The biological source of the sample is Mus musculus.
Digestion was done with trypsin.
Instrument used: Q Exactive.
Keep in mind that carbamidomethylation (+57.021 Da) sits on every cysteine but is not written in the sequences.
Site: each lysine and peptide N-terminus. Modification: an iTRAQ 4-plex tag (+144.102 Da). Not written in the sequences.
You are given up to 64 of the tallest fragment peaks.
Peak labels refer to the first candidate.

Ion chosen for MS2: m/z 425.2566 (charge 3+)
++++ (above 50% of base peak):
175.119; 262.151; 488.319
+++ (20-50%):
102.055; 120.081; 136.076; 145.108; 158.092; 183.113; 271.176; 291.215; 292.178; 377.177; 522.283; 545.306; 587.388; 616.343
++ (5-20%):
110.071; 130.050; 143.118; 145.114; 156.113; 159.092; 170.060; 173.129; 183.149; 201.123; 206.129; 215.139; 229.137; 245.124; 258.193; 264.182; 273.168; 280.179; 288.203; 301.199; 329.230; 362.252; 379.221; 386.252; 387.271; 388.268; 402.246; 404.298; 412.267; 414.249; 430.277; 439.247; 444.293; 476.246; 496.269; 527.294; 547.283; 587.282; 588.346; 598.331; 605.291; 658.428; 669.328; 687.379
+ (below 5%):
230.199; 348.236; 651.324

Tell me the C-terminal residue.
R = arginine.

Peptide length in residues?
Peptide length = 11 residues.

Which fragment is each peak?
175.119 y1+ +R
288.203 y2+ +L
387.271 y3+ +V
488.319 y4+ +T
587.388 y5+ +V
658.428 y6+ +A
258.193 b1+ +L
329.230 b2+ +A
430.277 b3+ +T
545.306 b4+ +N[Deamidated]
616.343 b5+ +A
687.379 b6+ +A
158.092 y1-NH3+
271.176 y2-NH3+
412.267 b3-H2O+
527.294 b4-H2O+
598.331 b5-H2O+
230.199 a1+
588.346 a5+
145.108 whole tag

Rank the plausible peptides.
LATN[Deamidated]AAVTVLR (near certain)

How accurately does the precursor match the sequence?
Expected m/z 425.2581; deviation -3.4 ppm.

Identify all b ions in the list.
b1, b2, b3, b4, b5 and b6.

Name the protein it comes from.
T-complex protein 1 subunit theta (Cct8, P42932), residues 510 to 520 (shared; other genes: 1).